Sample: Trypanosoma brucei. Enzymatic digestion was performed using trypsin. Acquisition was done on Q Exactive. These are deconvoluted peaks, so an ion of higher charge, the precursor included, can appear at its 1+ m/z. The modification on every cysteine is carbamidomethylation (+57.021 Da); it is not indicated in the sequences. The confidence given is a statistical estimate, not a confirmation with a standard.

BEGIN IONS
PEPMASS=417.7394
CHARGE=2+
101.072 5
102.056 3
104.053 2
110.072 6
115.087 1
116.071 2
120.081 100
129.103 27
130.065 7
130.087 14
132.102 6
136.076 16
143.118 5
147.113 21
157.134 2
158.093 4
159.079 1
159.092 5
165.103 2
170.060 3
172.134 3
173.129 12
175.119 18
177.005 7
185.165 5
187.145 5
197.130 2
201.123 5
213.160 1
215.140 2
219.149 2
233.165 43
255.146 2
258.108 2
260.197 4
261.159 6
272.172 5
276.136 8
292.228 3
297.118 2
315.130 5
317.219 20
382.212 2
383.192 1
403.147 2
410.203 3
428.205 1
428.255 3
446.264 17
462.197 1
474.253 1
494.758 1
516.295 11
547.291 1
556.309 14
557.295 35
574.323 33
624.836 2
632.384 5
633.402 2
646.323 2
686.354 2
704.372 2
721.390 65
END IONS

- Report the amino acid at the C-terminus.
  Lysine [K].

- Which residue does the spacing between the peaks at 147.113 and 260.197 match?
  The difference is 113.084, which corresponds to leucine or isoleucine (L/I), residue mass 113.084.

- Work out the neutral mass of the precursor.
  It is 833.464 Da, since (m/z − 1.00728) × 2 gives that value.

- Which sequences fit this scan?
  {"LFQEGLK": "high"}

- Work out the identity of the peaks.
  101.072 = Q immonium, 102.056 = E immonium, 120.081 = F immonium, 129.103 = y1-H2O, 130.087 = y1-NH3, 147.113 = y1, 233.165 = a2, 258.108 = internal-QE, 260.197 = y2, 261.159 = b2, 276.136 = internal-FQ, 297.118 = internal-QEG-H2O, 315.130 = internal-QEG, 317.219 = y3, 428.255 = y4-H2O, 446.264 = y4, 462.197 = internal-FQEG, 556.309 = y5-H2O, 557.295 = y5-NH3, 574.323 = y5, 704.372 = y6-NH3, 721.390 = y6

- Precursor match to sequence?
  Error in ppm: -0.5 (calculated m/z 417.7396).

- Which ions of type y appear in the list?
  y1, y2, y3, y4, y5 and y6.